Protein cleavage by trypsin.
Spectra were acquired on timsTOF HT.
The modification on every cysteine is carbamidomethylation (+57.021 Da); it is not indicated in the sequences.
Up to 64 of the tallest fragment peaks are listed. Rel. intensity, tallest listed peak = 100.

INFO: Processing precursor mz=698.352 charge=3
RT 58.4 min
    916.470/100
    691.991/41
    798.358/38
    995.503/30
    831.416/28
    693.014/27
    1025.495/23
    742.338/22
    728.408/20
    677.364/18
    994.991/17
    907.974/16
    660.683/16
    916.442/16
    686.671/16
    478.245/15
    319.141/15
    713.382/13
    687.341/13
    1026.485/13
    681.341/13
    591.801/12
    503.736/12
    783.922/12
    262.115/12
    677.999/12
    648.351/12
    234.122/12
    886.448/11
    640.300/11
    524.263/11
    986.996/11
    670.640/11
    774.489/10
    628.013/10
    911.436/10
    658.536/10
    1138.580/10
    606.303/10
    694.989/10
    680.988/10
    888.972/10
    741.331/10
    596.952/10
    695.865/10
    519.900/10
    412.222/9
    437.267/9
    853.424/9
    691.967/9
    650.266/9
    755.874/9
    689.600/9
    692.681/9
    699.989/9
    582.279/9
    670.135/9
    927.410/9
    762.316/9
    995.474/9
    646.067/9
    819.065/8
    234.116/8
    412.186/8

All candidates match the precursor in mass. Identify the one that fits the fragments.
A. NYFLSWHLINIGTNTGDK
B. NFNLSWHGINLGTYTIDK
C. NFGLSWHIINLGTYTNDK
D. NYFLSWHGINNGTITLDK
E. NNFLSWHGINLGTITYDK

The answer is C. Tally of matched b and y ions: 1 for A, 2 for B, 13 for C, 1 for D and 1 for E.

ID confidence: 0.99
Assigned peaks:
ion	m/z
y5	640.300
y6	741.331
y7	798.358
y8	911.436
y9	1025.495
y10	1138.580
y14^2+	831.416
b2	262.115
b3	319.141
b8^2+	478.245
b10^2+	591.801
b11^2+	648.351
b16^2+	916.470
y16-NH3^2+	907.974
a2	234.122
precursor-NH3^3+	692.681
int LSWH	524.263